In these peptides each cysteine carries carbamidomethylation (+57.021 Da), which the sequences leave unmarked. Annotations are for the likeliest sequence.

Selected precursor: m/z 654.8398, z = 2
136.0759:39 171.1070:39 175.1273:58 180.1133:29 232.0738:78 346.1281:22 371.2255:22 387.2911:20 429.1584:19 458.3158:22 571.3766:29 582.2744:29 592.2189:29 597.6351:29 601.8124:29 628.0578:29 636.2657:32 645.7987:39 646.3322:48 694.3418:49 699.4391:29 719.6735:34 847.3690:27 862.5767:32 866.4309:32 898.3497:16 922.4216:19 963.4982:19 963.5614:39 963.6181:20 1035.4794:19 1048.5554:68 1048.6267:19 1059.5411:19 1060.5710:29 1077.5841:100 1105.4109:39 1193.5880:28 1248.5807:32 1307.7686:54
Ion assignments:
458.3158	y4
571.3766	y5 +L
699.4391	y6 +Q
963.5614	y8 +TY
1077.5841	y9 +N
232.0738	b2 +AC
346.1281	b3 +N
922.4216	b8
1035.4794	b9 +I
1060.5710	y9-NH3
429.1584	b4-H2O
592.2189	b5-H2O
646.3322	parent-NH3 2+
136.0759	imm Y
Proposed peptides: {"ACNTYQLAIVR": 0.99}
Modified residues: only the fixed ones
Elemental formula: C56H93N17O17S
Error: -0.4 ppm
Intensity explained: 38%
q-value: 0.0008
Residues whose order the peaks leave open: A1-C2, T4-Y5, V10-R11

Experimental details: Source organism: Opisthorchis viverrini. The study characterises the proteome of purified 120k extracellular vesicles secreted by adult Opisthorchis viverrini liver flukes. The vesicles were split by sequential extraction into surface peptides released by trypsin shaving, intravesicular cargo proteins and membrane proteins. Cargo and membrane proteins were each run on a gel and cut into five slices. The sample: material: 120k extracellular vesicles from adult worm excretory/secretory products; medium: RPMI 1640 with 1% glucose; extract: intravesicular cargo proteins (sonication release); fraction: gel slice 5. Proteolytic enzyme: trypsin. Acquisition instrument: TripleTOF 6600.